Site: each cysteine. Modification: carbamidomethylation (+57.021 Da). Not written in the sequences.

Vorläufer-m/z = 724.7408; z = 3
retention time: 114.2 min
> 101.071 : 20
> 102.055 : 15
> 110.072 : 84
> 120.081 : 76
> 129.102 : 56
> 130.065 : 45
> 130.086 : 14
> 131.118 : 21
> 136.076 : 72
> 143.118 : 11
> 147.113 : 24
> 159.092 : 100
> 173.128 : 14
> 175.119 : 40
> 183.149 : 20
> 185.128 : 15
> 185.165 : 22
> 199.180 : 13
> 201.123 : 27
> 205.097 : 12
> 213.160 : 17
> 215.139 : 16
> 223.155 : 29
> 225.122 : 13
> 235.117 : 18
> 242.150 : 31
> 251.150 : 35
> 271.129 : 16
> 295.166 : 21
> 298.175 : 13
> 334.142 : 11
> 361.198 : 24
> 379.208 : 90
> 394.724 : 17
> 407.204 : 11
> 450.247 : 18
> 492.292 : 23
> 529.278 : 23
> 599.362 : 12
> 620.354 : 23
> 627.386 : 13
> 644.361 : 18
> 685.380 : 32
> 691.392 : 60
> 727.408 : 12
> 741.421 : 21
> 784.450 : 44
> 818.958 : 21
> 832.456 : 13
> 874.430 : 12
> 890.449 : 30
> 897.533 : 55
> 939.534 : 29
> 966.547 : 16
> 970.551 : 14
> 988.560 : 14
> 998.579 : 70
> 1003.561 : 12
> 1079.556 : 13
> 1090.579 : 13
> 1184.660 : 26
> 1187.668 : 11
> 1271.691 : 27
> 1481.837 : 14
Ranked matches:
- LQHIQAPLSWTLVRPHIY: high, 99%
Molecular formula: C103H158N28O24 | Calculated mass: 2171.2004 Da | Mass error: +0.1 ppm | Backbone bonds with an ion: 14 of 17 | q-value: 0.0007 | Protein: Methyltransferase like 7A1 (Tmt1a, Q8C6B0) | Residues: 222-239 | Neutral mass: 2171.201 Da | Order not fixed by the main ion series: L1-Q2, P15-H16, I17-Y18
Interpreted peaks:
m/z 159.09: imm W
m/z 379.21: b3
m/z 110.07: imm H
m/z 136.08: imm Y
m/z 998.58: y8
m/z 691.39: b6
m/z 897.53: y7
m/z 784.45: y6
m/z 251.15: int HI
m/z 685.38: y5
m/z 242.15: b2
m/z 939.53: b16++
m/z 223.16: int HI-CO
m/z 1271.69: y10
m/z 201.12: int LS
m/z 1184.66: y9
m/z 361.20: b3-H2O
m/z 492.29: b4
m/z 529.28: y4
m/z 620.35: b5
m/z 185.17: int LV-CO
m/z 295.17: y2
m/z 741.42: y12++
m/z 101.07: imm Q
m/z 450.25: int HIQA
m/z 644.36: y16+++
m/z 213.16: int LV
m/z 394.72: b7++
m/z 215.14: int TL
m/z 1481.84: y12
m/z 988.56: b9
m/z 970.55: b9-H2O
m/z 173.13: int LS-CO
m/z 832.46: y14-NH3++
m/z 298.18: int PLS
m/z 225.12: b2-NH3

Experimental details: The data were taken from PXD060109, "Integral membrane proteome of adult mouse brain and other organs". Source organism: Mus musculus. Recorded for this sample: genotype: wild type; material: lung; extract: integral membrane fraction (carbonate-extracted); time: adult. Protein digestion was performed with trypsin.